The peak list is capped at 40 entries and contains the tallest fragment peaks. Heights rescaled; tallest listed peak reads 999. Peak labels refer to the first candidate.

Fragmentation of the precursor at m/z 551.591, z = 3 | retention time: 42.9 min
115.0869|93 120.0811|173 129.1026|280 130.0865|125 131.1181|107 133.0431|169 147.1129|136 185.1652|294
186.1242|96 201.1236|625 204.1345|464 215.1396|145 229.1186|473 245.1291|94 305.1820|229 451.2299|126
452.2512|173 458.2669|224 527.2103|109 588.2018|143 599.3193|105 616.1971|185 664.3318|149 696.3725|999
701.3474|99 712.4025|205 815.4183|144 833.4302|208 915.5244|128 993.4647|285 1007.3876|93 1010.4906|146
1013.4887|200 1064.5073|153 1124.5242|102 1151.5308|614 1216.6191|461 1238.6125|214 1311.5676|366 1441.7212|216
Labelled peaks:
147.1129 y1
204.1345 y2
305.1820 y3
452.2512 y4
599.3193 y5
696.3725 y6
833.4302 y7
993.4647 y8
1064.5073 y9
1151.5308 y10
1311.5676 y11
229.1186 b2
129.1026 y1-H2O
130.0865 y1-NH3
186.1242 y2-H2O
815.4183 y7-H2O
201.1236 a2
245.1291 internal PF
120.0811 immonium F
133.0431 immonium C(cam)
Suggested sequence: VEIC[+57.0215]SAC[+57.0215]HPFFTGK (0.99)
Molecular formula: C73H109N19O21S2 | Theoretical neutral mass: 1651.7487 Da | Explained intensity: 63% | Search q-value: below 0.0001 | Observed mass: 1651.751 Da

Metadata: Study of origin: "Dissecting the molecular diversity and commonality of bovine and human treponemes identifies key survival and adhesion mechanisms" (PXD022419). The sample: organism: Treponema phagedenis; material: cell pellet. Proteolysis was carried out with trypsin. Instrument of acquisition: Q Exactive.